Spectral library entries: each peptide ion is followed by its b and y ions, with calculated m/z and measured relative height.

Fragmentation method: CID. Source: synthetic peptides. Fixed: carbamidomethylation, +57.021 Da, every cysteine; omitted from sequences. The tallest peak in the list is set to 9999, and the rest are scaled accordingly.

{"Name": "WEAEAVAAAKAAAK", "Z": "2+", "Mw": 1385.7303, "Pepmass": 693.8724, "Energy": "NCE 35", "x": [218.1499,289.1870,316.1292,351.2189,360.2242,387.1663,436.2716,488.3191,514.2640,516.2089,536.3115,549.7825,559.3562,585.3011,587.2460,600.8328,620.8196,630.3933,686.3144,701.4304,757.3515,800.4988,828.3887,871.5359,899.4258,1000.5786,1027.5208,1071.6157,1098.5579,1169.5950,1200.6583,1240.6321], "relInt": [145,395,1382,114,904,1150,148,1247,220,867,4248,529,1638,340,1102,871,380,3442,9999,3003,402,2949,500,3261,591,1545,598,3217,439,641,295,1316], "annotation": ["y2+","y3+","b2+","y8++","y4+","b3+","y10++","y5+","b10++","b4+","y12++","b11++","y6+","b12++","b5+","y13++","b13++","y7+","b6+","y8+","b7+","y9+","b8+","y10+","b9+","y11+","b10+","y12+","b11+","b12+","y13+","b13+"]}

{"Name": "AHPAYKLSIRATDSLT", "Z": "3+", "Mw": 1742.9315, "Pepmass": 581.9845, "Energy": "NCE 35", "x": [189.1002,209.1033,233.1496,270.6319,306.1561,320.1816,334.6794,377.1932,382.2009,391.2214,435.2086,438.7429,482.2589,491.2794,536.2562,538.8010,540.2565,604.8486,607.2933,655.3724,668.3515,684.3801,712.8859,719.8986,756.4019,763.3945,768.4250,781.4355,812.9439,868.4676,876.4785,963.5106,981.5516,1076.5946,1204.6896], "relInt": [3,2091,68,3,14,23,7,43,43,94,47,16,30,39,1049,52,227,61,48,231,107,45,814,110,1546,91,9999,45,8515,15,55,93,2,47,8], "annotation": ["b4++","b2+","y2+","b5++","b3+","y3+","b6++","b4+","y7++","b7++","y4+","y8++","y9++","b9++","y5+","y10++","b5+","b11++","y6+","b12++","b6+","y12++","b13++","y13++","b14++","y7+","y14++","b7+","b15++","b8+","y8+","y9+","b9+","y10+","y11+"]}

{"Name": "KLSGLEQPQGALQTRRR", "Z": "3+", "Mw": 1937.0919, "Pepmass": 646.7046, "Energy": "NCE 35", "x": [242.1863,244.1642,250.1656,294.6881,314.6869,329.2183,331.2201,386.2398,415.2594,427.2425,450.7780,487.3212,491.2718,499.3239,519.7825,543.3180,555.3011,588.3688,591.8444,628.3665,655.8737,675.8724,716.4274,720.3950,756.4250,776.9370,804.4468,805.4477,848.9637,853.4778,882.4974,900.5486,905.5057,957.5701,981.5364,1038.5579,1085.6287,1109.5950,1222.6790,1350.7375], "relInt": [439,31,6,115,14,120,24,124,128,91,90,43,153,450,204,146,173,308,2014,1608,1119,204,44,1149,372,418,319,1944,9999,245,2192,31,5512,19,78,8,11,9,28,35], "annotation": ["b2+","y3++","b5++","y4++","b6++","b3+","y2+","b4+","y6++","b8++","y7++","y3+","b9++","b5+","b10++","y9++","b11++","y4+","y10++","b6+","y11++","b13++","y5+","y12++","b7+","y13++","b15++","y14++","y15++","b8+","b16++","y7+","y16++","y8+","b9+","b10+","y9+","b11+","b12+","b13+"]}

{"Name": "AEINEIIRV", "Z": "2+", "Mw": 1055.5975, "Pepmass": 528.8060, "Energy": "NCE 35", "x": [201.0870,250.6814,274.1874,314.1711,315.2027,372.2242,387.2714,428.2140,428.7662,470.2665,493.2875,500.3555,557.2566,629.3981,670.3406,743.4410,783.4247,856.5251,939.5258,985.5677], "relInt": [1184,9,3015,634,151,21,1909,312,2661,9999,160,1701,679,982,941,2734,1549,2093,342,10], "annotation": ["b2+","y4++","y2+","b3+","y5++","y6++","y3+","b4+","y7++","b8++","y8++","y4+","b5+","y5+","b6+","y6+","b7+","y7+","b8+","y8+"]}